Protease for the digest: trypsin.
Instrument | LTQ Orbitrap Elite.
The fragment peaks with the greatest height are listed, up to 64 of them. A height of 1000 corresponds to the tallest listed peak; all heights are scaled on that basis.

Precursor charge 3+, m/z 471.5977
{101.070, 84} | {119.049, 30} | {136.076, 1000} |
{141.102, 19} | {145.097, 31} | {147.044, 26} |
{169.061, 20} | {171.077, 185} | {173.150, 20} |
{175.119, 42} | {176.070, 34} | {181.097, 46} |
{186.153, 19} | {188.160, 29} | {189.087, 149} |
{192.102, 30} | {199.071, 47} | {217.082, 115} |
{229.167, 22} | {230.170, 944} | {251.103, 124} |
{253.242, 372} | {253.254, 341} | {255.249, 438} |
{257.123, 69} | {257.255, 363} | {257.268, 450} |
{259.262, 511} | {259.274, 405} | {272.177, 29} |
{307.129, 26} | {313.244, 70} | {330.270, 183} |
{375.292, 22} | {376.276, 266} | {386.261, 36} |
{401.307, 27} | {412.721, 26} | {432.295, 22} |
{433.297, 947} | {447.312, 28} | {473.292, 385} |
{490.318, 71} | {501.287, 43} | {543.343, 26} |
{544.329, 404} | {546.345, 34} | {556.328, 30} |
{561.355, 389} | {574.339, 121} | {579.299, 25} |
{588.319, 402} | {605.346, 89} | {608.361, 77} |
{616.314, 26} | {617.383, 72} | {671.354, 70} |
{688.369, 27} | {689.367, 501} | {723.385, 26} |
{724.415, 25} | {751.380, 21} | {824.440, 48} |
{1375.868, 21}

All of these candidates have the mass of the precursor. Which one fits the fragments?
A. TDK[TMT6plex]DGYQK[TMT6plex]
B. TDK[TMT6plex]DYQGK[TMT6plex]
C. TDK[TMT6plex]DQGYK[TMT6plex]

Answer: B
How many b and y ions does each candidate match? 5 for A, 7 for B and 5 for C.

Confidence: 99%
Identified fragments: 376.276 (y(1)), 433.297 (y(2)), 561.355 (y(3)), 724.415 (y(4)), 217.082 (b(2)), 574.339 (b(3)), 689.367 (b(4)), 543.343 (y(3)-H2O), 544.329 (y(3)-NH3), 199.071 (b(2)-H2O), 556.328 (b(3)-H2O), 671.354 (b(4)-H2O), 189.087 (a(2)), 546.345 (a(3)), 588.319 (int. DK[TMT6plex]D), 751.380 (int. DK[TMT6plex]DY), 101.070 (imm(Q)), 136.076 (imm(Y)), 230.170 (cleaved tag)